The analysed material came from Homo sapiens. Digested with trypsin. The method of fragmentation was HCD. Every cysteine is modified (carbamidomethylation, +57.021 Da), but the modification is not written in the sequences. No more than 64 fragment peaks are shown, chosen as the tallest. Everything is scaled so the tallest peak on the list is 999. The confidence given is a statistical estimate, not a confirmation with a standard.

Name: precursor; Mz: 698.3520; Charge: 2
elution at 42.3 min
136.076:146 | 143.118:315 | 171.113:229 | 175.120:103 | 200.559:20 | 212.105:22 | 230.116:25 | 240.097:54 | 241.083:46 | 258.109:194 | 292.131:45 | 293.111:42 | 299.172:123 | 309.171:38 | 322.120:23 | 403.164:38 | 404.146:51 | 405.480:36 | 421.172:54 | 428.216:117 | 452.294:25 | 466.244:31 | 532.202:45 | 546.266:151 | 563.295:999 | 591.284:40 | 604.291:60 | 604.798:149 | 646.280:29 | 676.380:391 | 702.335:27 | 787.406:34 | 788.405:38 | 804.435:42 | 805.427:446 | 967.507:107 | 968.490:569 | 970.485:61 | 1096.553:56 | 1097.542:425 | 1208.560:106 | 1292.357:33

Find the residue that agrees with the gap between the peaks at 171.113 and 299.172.
The peaks are 128.059 apart, matching glutamine (Q) with residue mass 128.059.

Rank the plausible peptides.
GLQEYQ[+0.9840]LPYQR
Certainty: 99%
Next best: -

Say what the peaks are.
563.295 is y4, 968.490 is y7, 805.427 is y6, 676.380 is y5, 143.118 is a2, 171.113 is b2, 258.109 is internal QE, 546.266 is y4-NH3, 136.076 is Y immonium, 299.172 is b3, 428.216 is b4, 1208.560 is y9-NH3, 175.120 is y1, 604.291 is y9-H2O++, 240.097 is internal QE-H2O, 421.172 is internal QEY, 292.131 is internal YQ, 591.284 is b5, 788.405 is y6-NH3, 403.164 is internal QEY-H2O, 466.244 is y3, 230.116 is internal QE-CO

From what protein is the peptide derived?
Telethonin (TCAP, O15273), residues 77 to 87.

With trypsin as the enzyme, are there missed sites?
No site was missed.

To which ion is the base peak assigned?
That peak, m/z 563.295, is y4: the last 4 residues (PYQR), charge 1+.

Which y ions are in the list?
y1, y3, y4, y5, y6 and y7.